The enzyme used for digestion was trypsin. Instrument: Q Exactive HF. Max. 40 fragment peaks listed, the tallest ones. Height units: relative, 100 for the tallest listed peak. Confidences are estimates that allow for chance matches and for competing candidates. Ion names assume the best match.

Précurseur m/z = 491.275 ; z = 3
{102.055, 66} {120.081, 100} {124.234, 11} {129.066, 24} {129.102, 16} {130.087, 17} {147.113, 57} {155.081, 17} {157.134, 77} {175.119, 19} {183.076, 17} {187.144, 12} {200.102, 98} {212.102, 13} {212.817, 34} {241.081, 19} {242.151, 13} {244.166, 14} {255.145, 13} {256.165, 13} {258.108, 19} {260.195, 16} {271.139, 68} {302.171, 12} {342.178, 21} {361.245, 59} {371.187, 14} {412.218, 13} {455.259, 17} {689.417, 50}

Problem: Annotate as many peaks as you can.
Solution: y1 at 147.113 | y2 at 260.195 | y3 at 361.245 | y7 at 689.417 | b2 at 200.102 | b3 at 271.139 | b4 at 342.178 | b5 at 455.259 | y1-H2O at 129.102 | y1-NH3 at 130.087 | b2-NH3 at 183.076 | int AG at 129.066 | int LQ at 242.151 | int AAL at 256.165 | int QE at 258.108 | int TVT at 302.171 | imm. E at 102.055

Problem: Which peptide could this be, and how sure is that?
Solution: AQAALQEAGATVTLK
Conf.: 0.99

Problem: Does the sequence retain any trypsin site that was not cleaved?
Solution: No, none.